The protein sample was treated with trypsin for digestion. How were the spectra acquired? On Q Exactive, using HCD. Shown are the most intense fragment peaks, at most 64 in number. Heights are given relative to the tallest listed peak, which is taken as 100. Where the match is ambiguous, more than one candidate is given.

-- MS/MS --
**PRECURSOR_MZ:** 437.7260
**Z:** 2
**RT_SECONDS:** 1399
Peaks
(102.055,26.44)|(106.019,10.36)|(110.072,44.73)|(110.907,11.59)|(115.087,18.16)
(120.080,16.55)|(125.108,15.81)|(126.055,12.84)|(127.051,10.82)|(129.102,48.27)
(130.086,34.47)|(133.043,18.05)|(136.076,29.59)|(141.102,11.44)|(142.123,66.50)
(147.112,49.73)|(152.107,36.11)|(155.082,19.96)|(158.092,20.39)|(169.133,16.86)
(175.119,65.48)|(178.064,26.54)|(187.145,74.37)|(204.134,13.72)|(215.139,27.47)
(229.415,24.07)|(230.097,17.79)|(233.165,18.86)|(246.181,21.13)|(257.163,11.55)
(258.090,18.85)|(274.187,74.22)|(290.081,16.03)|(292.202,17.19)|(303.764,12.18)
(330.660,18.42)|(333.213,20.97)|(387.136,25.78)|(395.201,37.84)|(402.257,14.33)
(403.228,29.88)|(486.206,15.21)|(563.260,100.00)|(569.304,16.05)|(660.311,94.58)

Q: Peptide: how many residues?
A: Peptide length = 7 residues.

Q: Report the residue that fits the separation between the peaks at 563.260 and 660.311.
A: The difference is 97.051, which corresponds to proline (P), residue mass 97.053.

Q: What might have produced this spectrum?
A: LTPC(+57.02)EVR, almost certain, 98%

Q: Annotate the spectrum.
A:
563.260: y(4)
660.311: y(5)
187.145: a(2)
274.187: y(2)
175.119: y(1)
403.228: y(3)
215.139: b(2)
102.055: immonium E
387.136: int(PC(+57.02)E)
158.092: y(1)-NH3
330.660: y(5)(2+)
133.043: immonium C(cam)
257.163: y(2)-NH3

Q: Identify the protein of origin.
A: GH11294p (SmydA-1, Q7K561), residues 433 to 439.

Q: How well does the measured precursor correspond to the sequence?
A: The theoretical m/z is 437.7262, which gives an error of -0.4 ppm.